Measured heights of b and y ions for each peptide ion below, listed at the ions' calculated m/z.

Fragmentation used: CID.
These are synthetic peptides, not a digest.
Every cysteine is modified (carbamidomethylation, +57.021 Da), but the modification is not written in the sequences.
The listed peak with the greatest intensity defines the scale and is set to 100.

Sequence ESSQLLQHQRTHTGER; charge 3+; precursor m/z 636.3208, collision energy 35
428.723 12 y7^2
462.231 7 y4
492.752 29 y8^2
545.257 5 b5
561.282 32 y9^2
599.290 5 y5
604.313 10 b10^2
625.311 68 y10^2
681.853 100 y11^2
700.337 10 y6
723.366 5 b12^2
738.395 61 y12^2
802.424 22 y13^2
845.940 37 y14^2
866.922 20 b15^2
889.456 5 y15^2
923.458 5 b8

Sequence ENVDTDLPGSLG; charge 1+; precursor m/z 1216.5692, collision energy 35
430.230 50 y5
543.314 11 y6
658.341 5 y7
759.388 6 y8
787.347 51 b7
874.415 4 y9
884.400 3 b8
941.421 5 b9
973.484 2 y10
1028.453 27 b10
1087.527 2 y11
1141.537 100 b11

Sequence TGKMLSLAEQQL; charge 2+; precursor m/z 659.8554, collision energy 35
260.160 14 y2
388.219 18 y3
466.250 3 b9^2
517.262 17 y4
530.279 13 b10^2
531.296 2 b5
580.821 6 y10^2
588.299 57 y5
594.308 70 b11^2
609.332 1 y11^2
618.328 29 b6
701.383 17 y6
731.412 100 b7
788.415 4 y7
802.449 82 b8
901.499 4 y8
931.492 59 b9
1059.550 37 b10
1187.609 2 b11